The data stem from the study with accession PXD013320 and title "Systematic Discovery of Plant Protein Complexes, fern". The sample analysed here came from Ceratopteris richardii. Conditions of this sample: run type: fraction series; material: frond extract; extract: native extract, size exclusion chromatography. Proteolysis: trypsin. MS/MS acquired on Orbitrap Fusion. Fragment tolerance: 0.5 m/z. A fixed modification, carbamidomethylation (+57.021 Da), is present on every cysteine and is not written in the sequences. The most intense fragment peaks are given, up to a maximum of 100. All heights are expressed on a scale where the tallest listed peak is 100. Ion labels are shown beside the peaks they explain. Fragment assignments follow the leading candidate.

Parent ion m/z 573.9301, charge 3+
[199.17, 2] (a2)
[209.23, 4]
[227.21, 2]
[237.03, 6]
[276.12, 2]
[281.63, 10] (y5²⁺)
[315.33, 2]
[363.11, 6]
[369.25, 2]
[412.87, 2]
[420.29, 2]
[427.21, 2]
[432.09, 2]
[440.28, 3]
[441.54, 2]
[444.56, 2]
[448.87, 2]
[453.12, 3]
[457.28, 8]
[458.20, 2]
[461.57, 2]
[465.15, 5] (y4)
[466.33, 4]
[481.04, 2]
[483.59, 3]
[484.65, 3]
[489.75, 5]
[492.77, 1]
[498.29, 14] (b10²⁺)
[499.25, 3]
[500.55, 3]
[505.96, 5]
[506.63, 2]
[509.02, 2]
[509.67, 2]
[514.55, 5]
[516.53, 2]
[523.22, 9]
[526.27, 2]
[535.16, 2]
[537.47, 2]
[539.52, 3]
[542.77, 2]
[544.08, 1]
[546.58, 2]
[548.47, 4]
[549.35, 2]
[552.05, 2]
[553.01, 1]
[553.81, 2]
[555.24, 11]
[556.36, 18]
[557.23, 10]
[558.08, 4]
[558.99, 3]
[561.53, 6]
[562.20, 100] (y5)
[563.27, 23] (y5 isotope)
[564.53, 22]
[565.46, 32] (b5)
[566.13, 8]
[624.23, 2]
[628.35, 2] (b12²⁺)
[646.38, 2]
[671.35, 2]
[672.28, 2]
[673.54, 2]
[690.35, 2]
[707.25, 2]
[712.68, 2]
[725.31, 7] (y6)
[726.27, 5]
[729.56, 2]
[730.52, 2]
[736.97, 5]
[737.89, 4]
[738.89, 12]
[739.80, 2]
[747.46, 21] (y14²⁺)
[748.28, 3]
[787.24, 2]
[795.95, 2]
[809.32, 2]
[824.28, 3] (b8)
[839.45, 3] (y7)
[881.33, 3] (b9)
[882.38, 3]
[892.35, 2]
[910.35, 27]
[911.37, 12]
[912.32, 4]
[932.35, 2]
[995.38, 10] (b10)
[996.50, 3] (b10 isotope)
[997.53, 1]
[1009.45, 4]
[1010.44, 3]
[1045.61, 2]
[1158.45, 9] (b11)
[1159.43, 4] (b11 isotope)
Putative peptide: IISHNGDSGNYPGCTK
Reliability: 99%
Molecular formula: C71H110N22O26S | Error: +0.1 ppm | Matched intensity: 44% | Observed mass: 1718.768 Da | Residues whose order the peaks leave open: S3-N5, G6-S8, G13-K16